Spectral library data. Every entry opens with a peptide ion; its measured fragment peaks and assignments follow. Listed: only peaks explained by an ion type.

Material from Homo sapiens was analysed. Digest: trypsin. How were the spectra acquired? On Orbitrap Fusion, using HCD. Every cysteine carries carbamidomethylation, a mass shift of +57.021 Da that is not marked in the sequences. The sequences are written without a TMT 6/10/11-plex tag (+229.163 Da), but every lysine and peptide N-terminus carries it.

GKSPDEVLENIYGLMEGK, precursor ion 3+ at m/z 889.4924
mz=136.076 int=24 imm Y
mz=230.170 int=44 whole tag
mz=376.275 int=40 y1
mz=433.296 int=28 y2
mz=472.284 int=27 b5++
mz=536.805 int=22 b6++
mz=562.341 int=27 y3
mz=586.340 int=30 b7++
mz=642.883 int=21 b8++
mz=693.381 int=31 y4
mz=707.405 int=44 b9++
mz=764.425 int=100 b10++
mz=806.465 int=12 y5
mz=820.968 int=43 b11++
mz=863.488 int=48 y6
mz=902.497 int=10 b12++
mz=931.009 int=21 b13++
mz=943.567 int=9 b5
mz=1026.550 int=54 y7
mz=1253.674 int=11 y9
mz=1413.796 int=9 b9
Probability: 99%

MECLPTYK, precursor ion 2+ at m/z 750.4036
mz=136.075 int=5 imm Y
mz=230.170 int=71 whole tag
mz=333.216 int=10 a1
mz=361.211 int=18 b1
mz=376.276 int=45 y1
mz=462.259 int=5 a2
mz=490.253 int=22 b2
mz=539.339 int=15 y2
mz=622.291 int=13 a3
mz=640.383 int=6 y3
mz=650.285 int=48 b3
mz=735.370 int=26 a4
mz=737.440 int=100 y4
mz=741.401 int=10 parent-H2O++
mz=741.901 int=11 parent-H2O++ iso1
mz=763.368 int=51 b4
mz=850.525 int=14 y5
mz=961.471 int=10 b6
mz=1010.557 int=16 y6
mz=1124.532 int=7 b7
mz=1139.601 int=17 y7
Probability: 99%

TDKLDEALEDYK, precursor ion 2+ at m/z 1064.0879
mz=230.170 int=77 whole tag
mz=303.223 int=7 a1
mz=331.218 int=10 b1
mz=376.275 int=33 y1
mz=446.245 int=19 b2
mz=539.339 int=100 y2
mz=654.367 int=23 y3
mz=783.409 int=11 y4
mz=794.929 int=8 b10++
mz=795.430 int=11 b10++ iso1
mz=803.504 int=13 b3
mz=841.474 int=49 y10++
mz=888.597 int=6 a4
mz=896.491 int=9 y5
mz=898.992 int=10 y11++
mz=916.589 int=13 b4
mz=967.530 int=16 y6
mz=1031.615 int=53 b5
mz=1055.090 int=41 parent-H2O++
mz=1078.556 int=5 y7-H2O
mz=1096.572 int=36 y7
mz=1160.659 int=16 b6
mz=1211.605 int=11 y8
mz=1231.692 int=13 b7
mz=1324.685 int=11 y9
mz=1344.776 int=9 b8
mz=1473.821 int=19 b9
mz=1588.847 int=81 b10
mz=1681.943 int=12 y10
mz=1751.907 int=9 b11
Probability: 90%

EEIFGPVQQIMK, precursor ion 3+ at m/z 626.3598
mz=101.071 int=8 imm Q
mz=120.081 int=39 imm F
mz=169.133 int=15 PV-CO internal
mz=197.129 int=5 PV internal
mz=230.170 int=17 whole tag
mz=257.124 int=8 QQ internal
mz=325.186 int=8 PVQ internal
mz=376.275 int=41 y1
mz=488.254 int=14 b2
mz=507.316 int=79 y2
mz=601.340 int=28 b3
mz=620.401 int=36 y3
mz=731.435 int=8 y4-NH3
mz=748.407 int=27 b4
mz=748.463 int=16 y4
mz=805.430 int=100 b5
mz=859.493 int=11 y5-NH3
mz=876.519 int=10 y5
mz=973.557 int=15 a7
mz=1001.551 int=28 b7
mz=1129.615 int=6 b8
mz=1130.619 int=7 b8 iso1
Probability: 99%

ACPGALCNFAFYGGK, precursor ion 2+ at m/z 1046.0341
mz=230.170 int=100 whole tag
mz=273.213 int=24 a1
mz=301.207 int=52 b1
mz=376.276 int=25 y1
mz=433.244 int=43 a2
mz=433.296 int=24 y2
mz=461.238 int=94 b2
mz=490.319 int=63 y3
mz=499.233 int=7 PGALC internal
mz=615.314 int=17 b4
mz=653.382 int=58 y4
mz=658.354 int=23 a5
mz=686.350 int=48 b5
mz=799.436 int=35 b6
mz=800.451 int=61 y5
mz=815.917 int=12 y13++
mz=871.489 int=50 y6
mz=895.930 int=7 y14++
mz=959.465 int=15 b7
mz=1018.557 int=27 y7
mz=1037.027 int=11 parent-H2O++
mz=1037.520 int=25 parent-NH3++
mz=1073.500 int=21 b8
mz=1115.568 int=7 y8-NH3
mz=1132.599 int=27 y8
mz=1192.582 int=10 a9
mz=1220.573 int=23 b9
mz=1291.613 int=35 b10
mz=1292.626 int=64 y9
mz=1405.716 int=23 y10
mz=1438.684 int=33 b11
mz=1476.743 int=12 y11
mz=1533.769 int=13 y12
mz=1601.754 int=17 b12
mz=1630.826 int=70 y13
mz=1658.759 int=6 b13
mz=1790.861 int=20 y14
Probability: 99%

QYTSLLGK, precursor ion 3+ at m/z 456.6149
mz=136.076 int=6 imm Y
mz=230.170 int=9 whole tag
mz=273.694 int=2 y3++
mz=330.234 int=2 y4++
mz=358.229 int=17 b1
mz=376.276 int=14 y1
mz=433.297 int=100 y2
mz=493.296 int=2 a2
mz=521.292 int=11 b2
mz=546.381 int=38 y3
mz=594.344 int=2 a3
mz=604.329 int=5 b3-H2O
mz=622.340 int=14 b3
mz=659.465 int=3 y4
mz=681.378 int=6 a4
mz=691.362 int=34 b4-H2O
mz=709.372 int=49 b4
mz=746.498 int=3 y5
mz=794.462 int=8 a5
mz=804.446 int=7 b5-H2O
mz=822.457 int=18 b5
Probability: 99%